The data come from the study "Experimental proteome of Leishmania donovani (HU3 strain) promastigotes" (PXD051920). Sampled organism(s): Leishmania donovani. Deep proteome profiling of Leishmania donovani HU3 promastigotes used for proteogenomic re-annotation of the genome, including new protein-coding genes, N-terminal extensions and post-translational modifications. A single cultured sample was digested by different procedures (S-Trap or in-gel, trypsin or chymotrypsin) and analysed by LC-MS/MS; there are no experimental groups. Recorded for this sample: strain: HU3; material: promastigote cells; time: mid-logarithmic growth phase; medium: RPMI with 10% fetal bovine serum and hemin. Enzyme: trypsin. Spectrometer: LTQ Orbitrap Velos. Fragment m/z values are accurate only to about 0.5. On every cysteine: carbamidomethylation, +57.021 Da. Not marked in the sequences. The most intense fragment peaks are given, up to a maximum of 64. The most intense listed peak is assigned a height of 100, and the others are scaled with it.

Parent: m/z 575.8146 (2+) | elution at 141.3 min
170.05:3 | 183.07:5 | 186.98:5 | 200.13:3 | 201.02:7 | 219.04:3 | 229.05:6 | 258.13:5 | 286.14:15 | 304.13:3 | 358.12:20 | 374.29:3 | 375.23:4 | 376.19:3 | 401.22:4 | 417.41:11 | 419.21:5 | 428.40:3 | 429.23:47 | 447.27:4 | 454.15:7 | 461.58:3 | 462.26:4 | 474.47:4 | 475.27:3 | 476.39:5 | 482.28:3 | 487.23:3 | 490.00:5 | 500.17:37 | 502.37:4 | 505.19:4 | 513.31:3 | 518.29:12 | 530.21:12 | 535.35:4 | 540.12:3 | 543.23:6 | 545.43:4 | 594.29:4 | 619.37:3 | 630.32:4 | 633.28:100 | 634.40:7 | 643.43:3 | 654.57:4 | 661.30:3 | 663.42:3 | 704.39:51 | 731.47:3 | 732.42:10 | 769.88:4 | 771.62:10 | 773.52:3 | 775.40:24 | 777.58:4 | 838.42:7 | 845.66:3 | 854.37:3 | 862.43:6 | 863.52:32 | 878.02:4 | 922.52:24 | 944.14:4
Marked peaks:
- 633.28: y5
- 704.39: y6
- 775.40: y7
- 922.52: y8
- 229.05: b2
- 376.19: b3
- 447.27: b4
- 258.13: y2-H2O
- 358.12: b3-H2O
- 429.23: b4-H2O
- 500.17: b5-H2O
- 201.02: a2
- 419.21: a4
- 518.29: b5 or y4-H2O
- 634.40: y5 13C
Proposed sequence: EVFAAPFLEK - 90%
Mods: none
Chemical formula: C56H83N11O15
Backbone bonds with an ion: 4 of 9
Observed mass: 1149.615 Da
Residues the ladder does not order: E1-V2, P6-K10